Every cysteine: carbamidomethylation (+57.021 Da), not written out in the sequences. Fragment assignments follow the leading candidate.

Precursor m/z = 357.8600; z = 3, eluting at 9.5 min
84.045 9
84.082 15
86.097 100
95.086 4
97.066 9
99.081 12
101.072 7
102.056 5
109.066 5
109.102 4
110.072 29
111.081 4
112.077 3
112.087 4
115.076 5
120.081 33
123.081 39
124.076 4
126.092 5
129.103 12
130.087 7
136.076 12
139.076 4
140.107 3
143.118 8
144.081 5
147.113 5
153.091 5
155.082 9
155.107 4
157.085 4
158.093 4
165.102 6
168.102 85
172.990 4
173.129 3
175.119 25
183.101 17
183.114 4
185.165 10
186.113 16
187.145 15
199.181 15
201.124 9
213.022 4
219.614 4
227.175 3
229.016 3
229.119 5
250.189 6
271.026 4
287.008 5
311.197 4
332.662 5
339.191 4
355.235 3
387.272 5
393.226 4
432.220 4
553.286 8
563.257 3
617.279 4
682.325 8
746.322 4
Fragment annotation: y1 +R at 175.119, y5 at 617.279, y6 +E at 746.322, b2 +LL at 227.175, y1-NH3 at 158.093, y5-CH4SO at 553.286, y6-CH4SO at 682.325, a2 at 199.181, imm E-H2O at 84.045, imm L/I at 86.097, imm E at 102.056, imm H at 110.072, imm R-NH3 at 112.087
Match: LLVEAM(ox)SHR, probability 0.95
Molecular formula: C45H78N14O14S; Calculated monoisotopic mass: 1070.5543 Da; Error: +3.6 ppm; Intensity explained: 32%; Backbone bonds with an ion: 4 of 8; From protein: Epimerase family protein YfcH (NITMOv2_0139, A0A0K2G6U5); Residues: 99-107; Species: Nitrospira moscoviensis; Observed mass: 1070.558 Da; Residues the ladder does not order: A5-H8

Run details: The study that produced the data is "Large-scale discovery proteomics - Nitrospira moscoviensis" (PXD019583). The sample was obtained from Nitrospira moscoviensis. Protease used: trypsin. MS used: Q Exactive.